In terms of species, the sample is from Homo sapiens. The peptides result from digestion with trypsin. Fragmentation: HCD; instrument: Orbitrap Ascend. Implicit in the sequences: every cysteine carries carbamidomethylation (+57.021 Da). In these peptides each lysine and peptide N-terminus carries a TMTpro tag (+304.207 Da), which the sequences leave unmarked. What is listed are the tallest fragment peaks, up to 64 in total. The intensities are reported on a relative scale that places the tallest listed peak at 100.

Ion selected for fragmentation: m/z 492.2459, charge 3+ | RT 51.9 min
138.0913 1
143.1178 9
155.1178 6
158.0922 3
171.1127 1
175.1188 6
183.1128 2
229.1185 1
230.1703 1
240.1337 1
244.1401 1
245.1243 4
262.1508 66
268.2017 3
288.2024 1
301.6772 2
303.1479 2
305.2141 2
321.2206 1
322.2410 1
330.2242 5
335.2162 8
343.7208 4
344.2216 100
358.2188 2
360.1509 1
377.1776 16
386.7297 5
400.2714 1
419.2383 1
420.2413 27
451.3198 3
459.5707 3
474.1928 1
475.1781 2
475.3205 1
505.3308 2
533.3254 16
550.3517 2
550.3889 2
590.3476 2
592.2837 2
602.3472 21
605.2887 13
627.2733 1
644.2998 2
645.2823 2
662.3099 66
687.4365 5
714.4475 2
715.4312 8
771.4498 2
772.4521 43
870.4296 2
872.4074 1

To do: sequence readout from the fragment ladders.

Converting the precursor at m/z 492.2459 (3+) to neutral mass gives 1473.716 Da.

y series (read from the C-terminus; start 19.018, water plus a proton):
y1 175.1188: +156.1010 = R
y2 262.1508: +87.0320 = S
y3 377.1776: +115.0268 = D
y5 605.2887: +228.1111 = tentatively D + L/I, or E + V, or M + P, order unknown
y6 662.3099: +57.0212 = G
Step from the final y ion to the whole peptide (MH+): 812.41 = a gap, not read here

b ions: N-terminus first, starting mass one proton (1.007):
b1 420.2413: +419.2340 = D with the terminal +304.21
b2 533.3254: +113.0841 = L/I
b? 870.4296: +337.1042 = a gap, not read here

b 533.3254 plus y 662.3099 differs from the neutral mass plus two protons by 280.10 = a gap, not read here

That gives DL{280.10}G{228.1111}DSR; these steps do not settle the rest. L is written for L/I.

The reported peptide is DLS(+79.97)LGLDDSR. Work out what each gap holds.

Gap 280.10 -> S(+79.97)L (280.082)
Gap 228.1111 -> LD (228.111)
The peptide's calculated mass is 1473.704 Da.

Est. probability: 0.90
Peak assignments:
  175.12 y1
  262.15 y2
  377.18 y3
  605.29 y5
  303.15 y5++
  662.31 y6
  420.24 b1
  533.33 b2
  870.43 b5
  158.09 y1-NH3
  244.14 y2-H2O
  245.12 y2-NH3
  360.15 y3-NH3
  474.19 y4-H2O
  475.18 y4-NH3
  644.30 y6-H2O
  645.28 y6-NH3
  602.35 b3-H3PO4
  715.43 b4-H3PO4
  772.45 b5-H3PO4
  505.33 a2
  143.12 int LG-CO
  171.11 int LG
  229.12 int LD
  305.21 whole tag